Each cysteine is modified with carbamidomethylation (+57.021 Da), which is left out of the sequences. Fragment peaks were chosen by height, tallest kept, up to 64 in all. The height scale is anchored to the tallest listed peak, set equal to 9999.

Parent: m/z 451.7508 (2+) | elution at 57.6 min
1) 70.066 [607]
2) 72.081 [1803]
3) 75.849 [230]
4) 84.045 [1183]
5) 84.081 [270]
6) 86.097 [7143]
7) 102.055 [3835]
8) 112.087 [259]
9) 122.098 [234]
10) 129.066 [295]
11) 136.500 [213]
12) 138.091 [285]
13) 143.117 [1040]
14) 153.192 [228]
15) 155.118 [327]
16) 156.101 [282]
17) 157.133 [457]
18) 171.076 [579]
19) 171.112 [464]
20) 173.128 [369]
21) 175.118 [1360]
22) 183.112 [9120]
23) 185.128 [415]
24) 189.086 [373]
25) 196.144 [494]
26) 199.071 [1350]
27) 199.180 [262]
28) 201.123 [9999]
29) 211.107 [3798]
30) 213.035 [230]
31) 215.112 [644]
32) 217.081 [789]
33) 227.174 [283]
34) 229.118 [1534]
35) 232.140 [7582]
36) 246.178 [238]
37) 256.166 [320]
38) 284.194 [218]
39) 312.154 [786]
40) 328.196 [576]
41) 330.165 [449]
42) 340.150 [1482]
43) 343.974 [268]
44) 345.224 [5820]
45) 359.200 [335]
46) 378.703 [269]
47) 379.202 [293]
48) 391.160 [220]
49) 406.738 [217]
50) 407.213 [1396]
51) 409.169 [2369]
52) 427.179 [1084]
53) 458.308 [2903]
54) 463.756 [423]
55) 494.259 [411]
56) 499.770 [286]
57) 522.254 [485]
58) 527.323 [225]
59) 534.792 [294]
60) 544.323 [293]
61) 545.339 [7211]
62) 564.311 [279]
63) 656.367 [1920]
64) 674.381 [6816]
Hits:
  EVESLIGR	0.99
Modified residues: none
Elemental formula: C38H67N11O14
Calculated monoisotopic mass: 901.4869 Da
Explained intensity: 75%
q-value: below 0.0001
Source protein: ClpC (BATR1942_19040, A0ABN3ZFB9)
Residues: 63-70
Peak identities:
- 72.081: imm V
- 84.045: imm E-H2O
- 86.097: imm L/I
- 102.055: a1
- 112.087: imm R-NH3
- 143.117: internal IG-CO
- 171.112: internal IG
- 175.118: y1
- 189.086: internal ES-CO
- 199.071: internal ES-H2O
- 199.180: internal LI-CO
- 201.123: a2
- 211.107: b2-H2O
- 215.112: y2-NH3
- 217.081: internal ES
- 227.174: internal LI
- 229.118: b2
- 232.140: y2
- 284.194: internal LIG
- 328.196: y3-NH3
- 330.165: a3
- 340.150: b3-H2O
- 345.224: y3
- 427.179: b4-H2O
- 458.308: y4
- 527.323: y5-H2O
- 545.339: y5
- 656.367: y6-H2O
- 674.381: y6

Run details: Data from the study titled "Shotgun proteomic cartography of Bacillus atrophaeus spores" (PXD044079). The biological source of the sample is Bacillus atrophaeus ATCC 9372. The sample: strain: ATCC 9372; material: spores; extract: SDS-PAGE single band, trypsin digest. The digesting enzyme was trypsin. The experiment used Q Exactive HF as its mass spectrometer.